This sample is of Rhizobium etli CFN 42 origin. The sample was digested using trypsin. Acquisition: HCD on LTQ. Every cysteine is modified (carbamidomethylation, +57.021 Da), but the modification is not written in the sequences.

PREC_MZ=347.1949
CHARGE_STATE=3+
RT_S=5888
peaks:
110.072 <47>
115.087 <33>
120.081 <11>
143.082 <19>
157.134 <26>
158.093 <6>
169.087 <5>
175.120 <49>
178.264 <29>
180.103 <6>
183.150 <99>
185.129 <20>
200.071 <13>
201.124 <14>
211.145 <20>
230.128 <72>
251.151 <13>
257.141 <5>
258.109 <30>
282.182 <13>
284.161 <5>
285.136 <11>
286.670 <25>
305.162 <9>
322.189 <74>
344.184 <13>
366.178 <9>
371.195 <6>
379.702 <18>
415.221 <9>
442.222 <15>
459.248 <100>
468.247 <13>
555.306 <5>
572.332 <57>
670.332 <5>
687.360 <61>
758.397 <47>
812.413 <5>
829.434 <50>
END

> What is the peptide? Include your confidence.
1) PIAADIHFR | 99%

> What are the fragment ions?
175.120,y1
322.189,y2
459.248,y3
230.128,y3^2
572.332,y4
286.670,y4^2
687.360,y5
344.184,y5^2
758.397,y6
379.702,y6^2
829.434,y7
415.221,y7^2
211.145,b2
282.182,b3
468.247,b5
158.093,y1-NH3
305.162,y2-NH3
442.222,y3-NH3
555.306,y4-NH3
670.332,y5-NH3
812.413,y7-NH3
183.150,a2
115.087,internal AA-CO
143.082,internal AA
157.134,internal IA-CO
185.129,internal IA
251.151,internal IH
257.141,internal HF-CO
258.109,internal AAD
285.136,internal HF
366.178,internal DIH
371.195,internal IAAD
110.072,H immonium
120.081,F immonium

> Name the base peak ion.
The peak at m/z 459.248 belongs to y3, i.e. the last 3 residues (HFR), charge 1+.

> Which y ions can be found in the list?
y1, y2, y3, y4, y5, y6 and y7.